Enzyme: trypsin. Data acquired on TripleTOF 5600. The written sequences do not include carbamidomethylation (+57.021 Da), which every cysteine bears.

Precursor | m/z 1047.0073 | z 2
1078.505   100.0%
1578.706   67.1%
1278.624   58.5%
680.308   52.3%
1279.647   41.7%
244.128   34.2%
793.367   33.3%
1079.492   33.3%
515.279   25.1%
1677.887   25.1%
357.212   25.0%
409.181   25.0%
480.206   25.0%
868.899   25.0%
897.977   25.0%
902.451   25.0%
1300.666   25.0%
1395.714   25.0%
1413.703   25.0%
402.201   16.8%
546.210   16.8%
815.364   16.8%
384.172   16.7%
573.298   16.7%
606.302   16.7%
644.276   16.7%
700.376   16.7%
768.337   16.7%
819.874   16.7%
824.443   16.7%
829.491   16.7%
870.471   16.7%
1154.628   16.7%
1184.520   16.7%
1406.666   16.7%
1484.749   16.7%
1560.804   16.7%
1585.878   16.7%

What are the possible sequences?
TAAISAGDQSIGDLIAEAM[+15.9949]DK
Est. probability: 99%

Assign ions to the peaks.
b3	244.128
b4	357.212
y3	409.181
y4	480.206
b6	515.279
y6	680.308
y7	793.367
b9	815.364
y17^2	868.899
b10	902.451
y10	1078.505
y10+i	1079.492
y12	1278.624
y12+i	1279.647
b14	1300.666
b15-18	1395.714
y13	1406.666
b15	1413.703
b16	1484.749
y15	1578.706